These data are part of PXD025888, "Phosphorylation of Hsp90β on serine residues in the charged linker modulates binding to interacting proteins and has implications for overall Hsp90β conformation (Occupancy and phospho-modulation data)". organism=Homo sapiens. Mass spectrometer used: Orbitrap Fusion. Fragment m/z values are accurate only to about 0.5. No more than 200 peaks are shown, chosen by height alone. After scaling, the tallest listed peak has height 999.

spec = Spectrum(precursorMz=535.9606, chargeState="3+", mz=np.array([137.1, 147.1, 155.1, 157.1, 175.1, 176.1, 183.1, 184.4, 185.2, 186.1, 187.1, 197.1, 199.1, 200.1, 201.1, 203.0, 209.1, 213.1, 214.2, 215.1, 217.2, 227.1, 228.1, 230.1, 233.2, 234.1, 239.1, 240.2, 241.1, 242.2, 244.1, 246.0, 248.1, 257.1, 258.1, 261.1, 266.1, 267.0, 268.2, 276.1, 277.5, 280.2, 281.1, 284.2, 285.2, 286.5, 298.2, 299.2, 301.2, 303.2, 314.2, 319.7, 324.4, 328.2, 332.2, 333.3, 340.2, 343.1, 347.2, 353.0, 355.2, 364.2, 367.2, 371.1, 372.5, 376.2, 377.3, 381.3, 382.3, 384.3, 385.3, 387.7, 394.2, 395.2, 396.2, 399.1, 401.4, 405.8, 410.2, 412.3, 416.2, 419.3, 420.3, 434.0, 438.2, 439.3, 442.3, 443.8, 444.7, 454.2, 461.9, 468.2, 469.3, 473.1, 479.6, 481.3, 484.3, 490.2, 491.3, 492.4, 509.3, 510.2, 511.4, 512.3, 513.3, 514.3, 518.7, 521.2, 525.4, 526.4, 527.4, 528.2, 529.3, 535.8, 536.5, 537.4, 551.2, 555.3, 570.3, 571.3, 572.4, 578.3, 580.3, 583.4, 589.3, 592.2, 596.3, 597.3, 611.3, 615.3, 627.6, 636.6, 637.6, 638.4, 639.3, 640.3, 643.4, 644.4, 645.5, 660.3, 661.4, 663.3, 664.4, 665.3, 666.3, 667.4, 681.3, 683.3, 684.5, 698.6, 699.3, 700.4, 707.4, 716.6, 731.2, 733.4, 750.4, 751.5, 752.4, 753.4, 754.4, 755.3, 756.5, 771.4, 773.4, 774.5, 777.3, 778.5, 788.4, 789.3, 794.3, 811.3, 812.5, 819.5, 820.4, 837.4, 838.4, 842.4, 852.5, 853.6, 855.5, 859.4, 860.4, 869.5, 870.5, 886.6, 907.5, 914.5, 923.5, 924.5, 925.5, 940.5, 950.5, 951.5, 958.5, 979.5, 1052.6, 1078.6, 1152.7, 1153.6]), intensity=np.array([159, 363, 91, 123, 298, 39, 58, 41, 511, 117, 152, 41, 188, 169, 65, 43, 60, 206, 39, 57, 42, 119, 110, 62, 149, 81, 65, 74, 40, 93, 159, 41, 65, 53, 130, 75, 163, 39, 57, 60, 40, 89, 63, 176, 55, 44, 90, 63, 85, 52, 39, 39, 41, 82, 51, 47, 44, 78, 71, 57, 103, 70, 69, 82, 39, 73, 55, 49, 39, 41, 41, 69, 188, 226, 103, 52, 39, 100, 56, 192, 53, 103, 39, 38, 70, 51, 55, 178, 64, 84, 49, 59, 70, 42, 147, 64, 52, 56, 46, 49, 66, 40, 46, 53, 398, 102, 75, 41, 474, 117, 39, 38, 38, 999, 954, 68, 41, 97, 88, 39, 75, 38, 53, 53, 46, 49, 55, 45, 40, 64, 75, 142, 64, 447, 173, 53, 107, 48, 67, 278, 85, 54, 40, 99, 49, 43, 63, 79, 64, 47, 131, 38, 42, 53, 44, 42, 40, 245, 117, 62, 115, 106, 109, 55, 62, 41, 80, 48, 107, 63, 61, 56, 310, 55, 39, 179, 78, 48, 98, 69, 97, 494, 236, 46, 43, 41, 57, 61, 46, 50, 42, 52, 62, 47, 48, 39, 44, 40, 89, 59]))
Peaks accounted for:
y_1	155.1
y_2	284.2
y_3	412.3
y_4	525.4
y_5	638.4
y_5++	319.7
y_6	751.5
y_7	852.5
y_8	923.5
y_10	1152.7
y_11++	645.5
y_13++	716.6
b_2	175.1
b_3	246.0
b_5	454.2
b_6	555.3
b_7	683.3
b_8	754.4
y_1-H2O	137.1
b_2-H2O	157.1
a_2	147.1
y_5 M+1	639.3
y_6 M+1	752.4
y_7 M+1	853.6
y_10 M+1	1153.6
Ranking:
* SSAAHTQATLLLQEK(+8.01) | 0.99
PTMs: a heavy SILAC label on K15
Formula: C62[13C]6H116N18[15N]2O24
Calculated monoisotopic mass: 1604.8613 Da
Error: -0.8 ppm
Matched intensity: 19%
Neutral mass: 1604.860 Da